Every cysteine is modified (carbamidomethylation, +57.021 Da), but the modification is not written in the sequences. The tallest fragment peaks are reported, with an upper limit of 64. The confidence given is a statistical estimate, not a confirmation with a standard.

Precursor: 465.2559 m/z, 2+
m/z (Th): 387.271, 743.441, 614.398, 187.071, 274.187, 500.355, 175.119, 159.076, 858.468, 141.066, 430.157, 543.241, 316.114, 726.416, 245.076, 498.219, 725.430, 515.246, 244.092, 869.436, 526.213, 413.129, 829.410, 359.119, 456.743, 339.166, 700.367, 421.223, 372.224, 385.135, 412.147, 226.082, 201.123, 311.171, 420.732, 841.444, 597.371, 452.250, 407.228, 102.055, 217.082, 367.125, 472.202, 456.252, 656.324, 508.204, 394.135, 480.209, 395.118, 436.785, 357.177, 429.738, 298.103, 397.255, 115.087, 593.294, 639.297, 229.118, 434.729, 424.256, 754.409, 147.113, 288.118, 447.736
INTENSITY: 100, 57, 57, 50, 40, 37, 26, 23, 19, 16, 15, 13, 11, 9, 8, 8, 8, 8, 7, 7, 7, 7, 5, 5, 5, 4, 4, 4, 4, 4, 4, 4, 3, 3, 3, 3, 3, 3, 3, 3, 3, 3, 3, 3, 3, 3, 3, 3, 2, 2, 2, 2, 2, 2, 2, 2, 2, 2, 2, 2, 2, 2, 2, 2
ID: ADENIIVR (confidence 99%)
Chemical formula: C39H68N12O14
Precursor error: -0.6 ppm
Matched intensity: 86%
Bonds covered: 7 of 7
Precursor neutral mass: 928.497 Da
Labelled peaks:
immonium E 102.055
a(2)+ 159.076
y(1)+ 175.119
b(2)+ 187.071
int. DE-CO 217.082
int. EN-H2O 226.082
int. EN 244.092
int. DE 245.076
y(2)+ 274.187
a(3)+ 288.118
b(3)-H2O+ 298.103
b(3)+ 316.114
int. ENI-H2O 339.166
int. ENI 357.177
int. DEN 359.119
y(6)++ 372.224
y(3)+ 387.271
b(4)-H2O+ 412.147
b(4)-NH3+ 413.129
y(7)-H2O++ 420.732
y(7)-NH3++ 421.223
y(7)++ 429.738
b(4)+ 430.157
prec-H2O++ 456.252
prec-NH3++ 456.743
int. DENI 472.202
y(4)+ 500.355
a(5)+ 515.246
b(5)-NH3+ 526.213
b(5)+ 543.241
y(5)-NH3+ 597.371
y(5)+ 614.398
b(6)-NH3+ 639.297
b(6)+ 656.324
y(6)-H2O+ 725.430
y(6)-NH3+ 726.416
y(6)+ 743.441
y(7)-NH3+ 841.444
y(7)+ 858.468

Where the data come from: Sample conditions: run type: standard. The experiment used HCD for fragmentation. Material: synthetic peptides.